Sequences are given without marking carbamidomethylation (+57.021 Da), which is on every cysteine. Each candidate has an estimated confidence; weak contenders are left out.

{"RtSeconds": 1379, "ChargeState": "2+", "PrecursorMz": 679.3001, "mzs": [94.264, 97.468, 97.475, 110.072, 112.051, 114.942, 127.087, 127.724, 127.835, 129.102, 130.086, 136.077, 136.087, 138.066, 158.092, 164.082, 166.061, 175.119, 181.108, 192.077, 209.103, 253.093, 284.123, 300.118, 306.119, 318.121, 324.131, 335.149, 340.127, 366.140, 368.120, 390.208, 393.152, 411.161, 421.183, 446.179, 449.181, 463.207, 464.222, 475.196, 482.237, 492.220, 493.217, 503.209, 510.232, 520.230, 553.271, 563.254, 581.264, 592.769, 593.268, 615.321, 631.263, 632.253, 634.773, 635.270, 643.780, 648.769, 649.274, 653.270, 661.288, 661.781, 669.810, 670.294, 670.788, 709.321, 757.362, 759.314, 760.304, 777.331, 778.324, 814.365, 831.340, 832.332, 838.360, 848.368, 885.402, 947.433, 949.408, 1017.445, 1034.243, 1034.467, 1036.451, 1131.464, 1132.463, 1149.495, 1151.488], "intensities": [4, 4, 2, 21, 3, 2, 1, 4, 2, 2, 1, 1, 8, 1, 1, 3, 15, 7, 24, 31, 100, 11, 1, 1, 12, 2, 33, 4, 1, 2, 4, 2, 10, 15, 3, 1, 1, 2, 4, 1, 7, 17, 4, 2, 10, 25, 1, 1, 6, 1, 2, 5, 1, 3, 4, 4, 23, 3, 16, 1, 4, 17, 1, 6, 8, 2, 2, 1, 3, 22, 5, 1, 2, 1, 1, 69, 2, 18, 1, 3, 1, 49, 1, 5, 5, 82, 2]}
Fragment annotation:
  175.119 y1 +R
  335.149 y2 +C
  463.207 y3 +Q
  520.230 y4 +G
  649.274 y5 +E
  777.331 y6 +Q
  848.368 y7 +A
  947.433 y8 +V
  1034.467 y9 +S
  1149.495 y10 +D
  643.780 y11(2+) +H
  209.103 b2 +AH
  324.131 b3 +D
  411.161 b4 +S
  510.232 b5 +V
  581.264 b6 +A
  709.321 b7 +Q
  838.360 b8 +E
  158.092 y1-NH3
  318.121 y2-NH3
  446.179 y3-NH3
  503.209 y4-NH3
  631.263 y5-H2O
  632.253 y5-NH3
  759.314 y6-H2O
  760.304 y6-NH3
  831.340 y7-NH3
  1017.445 y9-NH3
  1132.463 y10-NH3
  634.773 y11-H2O(2+)
  635.270 y11-NH3(2+)
  306.119 b3-H2O
  393.152 b4-H2O
  492.220 b5-H2O
  563.254 b6-H2O
  181.108 a2
  482.237 a5
  553.271 a6
  670.294 precursor-H2O(2+)
  670.788 precursor-NH3(2+)
  253.093 int. HD
  340.127 int. HDS
  110.072 imm. H
ID: AHDSVAQEGQCR
How sure: 99%
Not ruled out: n/a
Elemental formula: C52H84N20O21S; Mass error: +1.2 ppm; Explained intensity: 80%; Bond coverage: 11 of 11; Source protein: Ubiquitin carboxyl-terminal hydrolase isozyme L1 (Uchl1, Q9R0P9); Residues: 142-153; Precursor neutral mass: 1356.586 Da; Specificity: one end was not made by the enzyme; Order not fixed by the main ion series: none

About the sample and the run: The sample analysed here came from Mus musculus. Conditions of this sample: genotype: wild type. The protease here was trypsin. MS2 spectra: HCD, acquired on Q Exactive Plus.